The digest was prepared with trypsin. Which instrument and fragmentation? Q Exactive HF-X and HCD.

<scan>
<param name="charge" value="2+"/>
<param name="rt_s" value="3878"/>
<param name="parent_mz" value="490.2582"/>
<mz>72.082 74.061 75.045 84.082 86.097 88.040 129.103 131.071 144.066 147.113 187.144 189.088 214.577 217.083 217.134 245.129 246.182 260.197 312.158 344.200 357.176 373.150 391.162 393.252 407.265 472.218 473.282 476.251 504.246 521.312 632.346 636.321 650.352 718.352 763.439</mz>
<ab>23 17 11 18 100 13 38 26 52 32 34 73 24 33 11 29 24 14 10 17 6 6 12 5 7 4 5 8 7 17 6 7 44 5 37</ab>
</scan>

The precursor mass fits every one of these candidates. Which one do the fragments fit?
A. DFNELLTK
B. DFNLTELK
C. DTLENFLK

Option C: DTLENFLK. A count of matched b and y ions gives 1 for A, 2 for B and 7 for C.

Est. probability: 0.99
Assignments:
T immonium 74.06
K-NH3 immonium 84.08
L/I immonium 86.10
a1+ 88.04
y1-H2O+ 129.10
y1+ 147.11
a2+ 189.09
b2+ 217.08
y2+ 260.20
b3-H2O+ 312.16
int LEN 357.18
int ENF-H2O 373.15
int ENF 391.16
y3+ 407.27
int LENF 504.25
y4+ 521.31
y5-H2O+ 632.35
y5+ 650.35
y6+ 763.44